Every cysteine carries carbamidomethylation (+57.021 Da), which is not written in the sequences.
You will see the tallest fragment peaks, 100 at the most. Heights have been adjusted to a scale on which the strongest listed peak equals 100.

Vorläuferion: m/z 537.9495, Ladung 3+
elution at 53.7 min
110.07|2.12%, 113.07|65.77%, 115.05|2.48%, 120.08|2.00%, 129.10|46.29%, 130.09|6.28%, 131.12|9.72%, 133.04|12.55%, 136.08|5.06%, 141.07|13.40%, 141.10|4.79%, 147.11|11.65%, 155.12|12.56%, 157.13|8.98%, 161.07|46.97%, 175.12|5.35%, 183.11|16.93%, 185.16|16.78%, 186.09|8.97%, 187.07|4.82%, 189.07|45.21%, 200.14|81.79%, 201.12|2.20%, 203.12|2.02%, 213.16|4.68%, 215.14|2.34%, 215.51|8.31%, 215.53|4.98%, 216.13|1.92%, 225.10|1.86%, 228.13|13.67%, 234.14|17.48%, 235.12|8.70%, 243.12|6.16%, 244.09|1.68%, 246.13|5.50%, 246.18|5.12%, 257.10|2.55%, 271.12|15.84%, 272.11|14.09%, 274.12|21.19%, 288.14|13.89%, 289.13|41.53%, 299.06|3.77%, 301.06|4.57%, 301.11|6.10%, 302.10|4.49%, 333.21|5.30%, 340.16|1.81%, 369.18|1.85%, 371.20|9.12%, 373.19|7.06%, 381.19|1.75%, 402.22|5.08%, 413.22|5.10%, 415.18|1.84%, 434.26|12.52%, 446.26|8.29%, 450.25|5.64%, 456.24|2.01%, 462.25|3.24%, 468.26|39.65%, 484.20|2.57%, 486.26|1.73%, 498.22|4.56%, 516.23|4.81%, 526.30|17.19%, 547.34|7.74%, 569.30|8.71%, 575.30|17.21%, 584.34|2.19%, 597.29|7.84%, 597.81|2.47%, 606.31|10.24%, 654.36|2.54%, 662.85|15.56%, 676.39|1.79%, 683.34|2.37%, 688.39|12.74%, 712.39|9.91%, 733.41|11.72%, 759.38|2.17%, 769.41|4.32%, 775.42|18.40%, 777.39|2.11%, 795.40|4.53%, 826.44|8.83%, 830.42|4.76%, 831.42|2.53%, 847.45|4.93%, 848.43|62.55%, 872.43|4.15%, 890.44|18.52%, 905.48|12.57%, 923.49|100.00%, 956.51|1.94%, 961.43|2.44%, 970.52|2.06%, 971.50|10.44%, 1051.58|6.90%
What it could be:
  GMVLCKPGSITPHSK - 99%
PTMs: only the fixed ones
Calculated monoisotopic mass: 1610.8273 Da
Precursor mass error: -0.4 ppm
Share of listed intensity explained: 40%
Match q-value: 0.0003
Stretches of unproven order: G1-M2, S9-I10
Fragment matches: 110.07 (imm(H)), 129.10 (y1-H2O), 130.09 (y1-NH3), 133.04 (imm(C(cam))), 147.11 (y1), 161.07 (a2), 189.07 (b2), 216.13 (y2-H2O), 234.14 (y2), 288.14 (b3), 371.20 (y3), 373.19 (int VLC), 402.22 (int LCK), 450.25 (y4-H2O), 456.24 (int PGSIT), 462.25 (y9 2+), 468.26 (y4), 526.30 (y10 2+), 569.30 (y5), 606.31 (y11 2+), 662.85 (y12 2+), 712.39 (y13 2+), 769.41 (y7), 826.44 (y8), 905.48 (y9-H2O), 923.49 (y9), 1051.58 (y10)

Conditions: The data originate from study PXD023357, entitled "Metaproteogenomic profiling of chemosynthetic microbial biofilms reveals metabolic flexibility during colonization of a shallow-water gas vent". Recorded for this sample: organism: microbial mat metagenome (Epsilon- and Gammaproteobacteria); material: filamentous microbial biofilm; setting: shallow-water marine gas vent, about 3 m depth; extract: total protein, Laemmli buffer and urea, in-gel trypsin digest; method: label-free nanoLC-MS/MS, C18, Q Exactive HF, data-dependent acquisition. Digestion protease: trypsin.